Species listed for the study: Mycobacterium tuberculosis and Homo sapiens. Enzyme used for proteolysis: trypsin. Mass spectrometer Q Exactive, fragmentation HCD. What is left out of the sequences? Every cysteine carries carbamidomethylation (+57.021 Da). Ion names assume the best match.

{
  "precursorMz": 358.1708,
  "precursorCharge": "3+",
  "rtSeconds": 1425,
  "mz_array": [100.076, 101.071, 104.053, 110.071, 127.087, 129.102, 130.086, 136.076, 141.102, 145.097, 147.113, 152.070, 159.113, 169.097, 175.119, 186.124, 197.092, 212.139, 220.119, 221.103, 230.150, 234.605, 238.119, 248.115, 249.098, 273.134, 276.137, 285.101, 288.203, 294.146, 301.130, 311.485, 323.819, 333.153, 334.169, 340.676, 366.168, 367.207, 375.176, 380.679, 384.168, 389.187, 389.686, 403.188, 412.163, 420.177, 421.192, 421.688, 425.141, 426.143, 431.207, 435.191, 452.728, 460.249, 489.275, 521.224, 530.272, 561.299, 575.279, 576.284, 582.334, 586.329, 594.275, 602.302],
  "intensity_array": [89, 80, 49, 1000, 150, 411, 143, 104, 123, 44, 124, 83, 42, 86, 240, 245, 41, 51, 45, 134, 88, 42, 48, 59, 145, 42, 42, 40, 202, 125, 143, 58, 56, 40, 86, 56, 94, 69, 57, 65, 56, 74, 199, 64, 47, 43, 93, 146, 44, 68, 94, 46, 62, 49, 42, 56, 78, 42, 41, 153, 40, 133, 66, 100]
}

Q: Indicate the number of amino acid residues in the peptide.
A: Its length is 8 residues.

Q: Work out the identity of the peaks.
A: 101.071 = immonium Q | 104.053 = immonium M | 110.071 = immonium H | 129.102 = y1-H2O | 130.086 = y1-NH3 | 136.076 = immonium Y | 147.113 = y1 | 186.124 = a2 | 197.092 = b2-NH3 | 230.150 = y2-CH4SO | 276.137 = y2-H2O | 294.146 = y2 | 334.169 = y5-CH4SO++ | 366.168 = y5++ | 367.207 = y3-CH4SO | 421.688 = y6-NH3++ | 431.207 = y3 | 530.272 = y4-CH4SO | 594.275 = y4

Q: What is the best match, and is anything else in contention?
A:
* NVQHYHM(+15.99)K	near certain, 99%